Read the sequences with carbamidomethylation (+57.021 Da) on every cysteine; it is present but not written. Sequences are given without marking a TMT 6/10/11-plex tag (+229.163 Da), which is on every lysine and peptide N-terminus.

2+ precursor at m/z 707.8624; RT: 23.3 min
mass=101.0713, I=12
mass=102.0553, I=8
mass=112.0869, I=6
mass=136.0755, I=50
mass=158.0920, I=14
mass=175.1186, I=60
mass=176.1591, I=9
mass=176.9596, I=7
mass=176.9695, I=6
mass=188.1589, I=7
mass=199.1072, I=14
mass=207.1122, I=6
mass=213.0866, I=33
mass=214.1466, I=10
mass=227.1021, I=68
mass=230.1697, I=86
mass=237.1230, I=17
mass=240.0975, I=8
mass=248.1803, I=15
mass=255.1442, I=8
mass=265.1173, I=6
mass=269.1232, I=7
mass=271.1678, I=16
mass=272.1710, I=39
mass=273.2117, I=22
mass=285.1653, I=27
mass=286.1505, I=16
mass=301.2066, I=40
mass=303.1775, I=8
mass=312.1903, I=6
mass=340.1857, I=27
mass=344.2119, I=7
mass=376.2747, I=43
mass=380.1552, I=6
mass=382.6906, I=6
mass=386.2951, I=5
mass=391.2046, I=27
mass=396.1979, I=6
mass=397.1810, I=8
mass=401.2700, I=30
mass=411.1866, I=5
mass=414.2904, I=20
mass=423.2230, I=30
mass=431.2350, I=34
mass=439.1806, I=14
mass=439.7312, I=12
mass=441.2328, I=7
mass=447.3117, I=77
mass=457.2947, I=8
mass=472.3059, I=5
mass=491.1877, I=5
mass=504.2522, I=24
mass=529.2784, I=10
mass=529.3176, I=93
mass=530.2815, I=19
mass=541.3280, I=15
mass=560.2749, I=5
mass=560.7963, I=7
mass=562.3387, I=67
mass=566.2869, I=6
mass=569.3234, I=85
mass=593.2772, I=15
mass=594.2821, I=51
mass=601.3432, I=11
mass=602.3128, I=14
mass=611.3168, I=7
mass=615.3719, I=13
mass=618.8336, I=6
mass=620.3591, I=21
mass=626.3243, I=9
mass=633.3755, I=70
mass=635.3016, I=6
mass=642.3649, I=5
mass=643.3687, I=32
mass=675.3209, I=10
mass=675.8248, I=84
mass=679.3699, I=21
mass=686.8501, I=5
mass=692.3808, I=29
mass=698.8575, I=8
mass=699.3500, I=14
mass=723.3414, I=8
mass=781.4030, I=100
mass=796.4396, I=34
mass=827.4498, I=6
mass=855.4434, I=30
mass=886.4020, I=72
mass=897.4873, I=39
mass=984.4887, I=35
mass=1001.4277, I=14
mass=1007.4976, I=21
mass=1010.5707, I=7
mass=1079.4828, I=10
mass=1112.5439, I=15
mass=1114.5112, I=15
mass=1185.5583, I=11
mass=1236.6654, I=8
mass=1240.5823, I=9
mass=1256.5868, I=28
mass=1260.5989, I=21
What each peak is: y1 +R at 175.1186 | y2 +Q at 303.1775 | y3 +Q at 431.2350 | y4 +E at 560.2749 | y5 +Y at 723.3414 | y6 +Y at 886.4020 | y7 +D at 1001.4277 | y8 +L at 1114.5112 | b1 +A at 301.2066 | b2 +L at 414.2904 | b3 +D at 529.3176 | b4 +Y at 692.3808 | b5 +Y at 855.4434 | b6 +E at 984.4887 | b7 +Q at 1112.5439 | y1-NH3 at 158.0920 | y2-H2O at 285.1653 | y2-NH3 at 286.1505 | a1 at 273.2117 | a2 at 386.2951 | a5 at 827.4498 | p-H2O++ at 698.8575 | p-NH3++ at 699.3500 | imm. Q at 101.0713 | imm. E at 102.0553 | imm. R-NH3 at 112.0869 | imm. Y at 136.0755 | whole tag at 230.1697
Sequence: ALDYYEQQR [99%]
Elemental formula: C60[13C]4H96N15[15N]O20
Calculated monoisotopic mass: 1413.7091 Da
Precursor mass error: +0.8 ppm
Intensity explained: 33%
Species: Oceanidesulfovibrio marinus
Residues whose order the peaks leave open: none

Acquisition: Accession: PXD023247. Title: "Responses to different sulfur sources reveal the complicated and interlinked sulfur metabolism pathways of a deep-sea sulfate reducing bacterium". Taxonomy: Oceanidesulfovibrio marinus. Sample details: run type: fraction series; strain: CS1; material: cells. The proteins had been digested by trypsin. Note that the data were acquired on Q Exactive Plus with HCD fragmentation.